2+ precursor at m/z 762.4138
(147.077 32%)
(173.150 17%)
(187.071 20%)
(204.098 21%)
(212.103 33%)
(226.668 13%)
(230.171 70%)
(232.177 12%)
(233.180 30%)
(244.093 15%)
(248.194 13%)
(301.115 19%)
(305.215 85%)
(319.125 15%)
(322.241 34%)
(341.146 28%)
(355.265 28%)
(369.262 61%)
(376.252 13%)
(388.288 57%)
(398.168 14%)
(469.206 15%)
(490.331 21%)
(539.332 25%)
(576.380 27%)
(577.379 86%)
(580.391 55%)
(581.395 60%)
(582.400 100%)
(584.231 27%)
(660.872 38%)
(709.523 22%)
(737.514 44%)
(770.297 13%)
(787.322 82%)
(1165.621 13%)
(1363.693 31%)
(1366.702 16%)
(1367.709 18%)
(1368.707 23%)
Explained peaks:
y1 +Q	147.077
y2 +G	204.098
y3 +D	319.125
y8	787.322
b1 +[+304.2071]-K[+304.2071]	737.514
b4^2+ +PNE	539.332
b7^2+ +GAD	660.872
y2-NH3	187.071
y3-H2O	301.115
y8-NH3	770.297
a1	709.523
internal GAD	244.093
internal PNE	341.146
internal PNEG	398.168
internal PNEGA	469.206
internal PNEGAD	584.231
whole tag	305.215
Candidate sequences:
#1 [+304.2071]-K[+304.2071]PNEGADGQ, 99%
Mods: a TMTpro tag on the N-terminus and a TMTpro tag on K1 | Calculated mass: 1522.8237 Da | Error: -7.0 ppm | Backbone bonds with an ion: 5 of 8 | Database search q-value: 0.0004 | Protein match: SERPINE1 mRNA-binding protein 1 (SERBP1, Q8NC51) | Protein positions: 310-318 | Taxon: Homo sapiens | Precursor neutral mass: 1522.813 Da | Order not fixed by the main ion series: P2-E4, G5-A6

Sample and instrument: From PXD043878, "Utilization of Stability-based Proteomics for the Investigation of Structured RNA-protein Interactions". Species: Homo sapiens. Sample conditions: strain: LNCaP; material: nuclear lysate. The enzyme used for digestion was trypsin. Spectra were recorded on Orbitrap Exploris 480 using HCD fragmentation.